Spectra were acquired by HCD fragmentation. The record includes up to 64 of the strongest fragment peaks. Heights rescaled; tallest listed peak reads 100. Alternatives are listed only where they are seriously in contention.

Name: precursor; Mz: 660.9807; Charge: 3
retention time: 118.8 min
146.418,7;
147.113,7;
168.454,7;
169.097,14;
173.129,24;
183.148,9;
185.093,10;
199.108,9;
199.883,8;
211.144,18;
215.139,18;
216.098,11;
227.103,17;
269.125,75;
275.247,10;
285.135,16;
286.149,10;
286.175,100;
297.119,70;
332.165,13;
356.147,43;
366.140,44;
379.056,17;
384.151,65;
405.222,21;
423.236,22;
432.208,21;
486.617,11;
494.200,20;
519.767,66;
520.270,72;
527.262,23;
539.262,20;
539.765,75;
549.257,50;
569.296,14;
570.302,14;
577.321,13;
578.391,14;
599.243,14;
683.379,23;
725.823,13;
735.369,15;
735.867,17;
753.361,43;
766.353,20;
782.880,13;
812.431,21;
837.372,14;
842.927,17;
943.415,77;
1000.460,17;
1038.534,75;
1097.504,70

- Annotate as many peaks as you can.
  internal PL-CO (183.148); internal TP (199.108); internal PL (211.144); internal SQ (216.098); internal PE (227.103); a(4) (269.125); internal FH (285.135); y(3) (286.175); b(4) (297.119); internal PEE (356.147); b(5)-H2O (366.140); b(5) (384.151); y(4)-H2O (405.222); y(4) (423.236); internal SDKT (432.208); b(6)-H2O (494.200); y(9)^2 (519.767); y(9)^2+i (520.270); internal ELFH (527.262); y(5) (570.302); b(7) (599.243); y(6) (683.379); y(13)^2 (735.369); y(13)^2+i (735.867); internal PEELFH (753.361); y(7) (812.431); y(15)^2 (842.927); b(10) (943.415); y(9) (1038.534)

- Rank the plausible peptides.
  - (-17.03)-QGGASQSDKTPEELFHPLG [near certain, 99%]

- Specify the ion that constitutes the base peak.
  The annotation at m/z 286.175 is y(3), which stands for the last 3 residues (PLG), charge 1+.

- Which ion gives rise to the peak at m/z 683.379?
  What appears at m/z 683.379 is y(6), namely the last 6 residues (LFHPLG), charge 1+.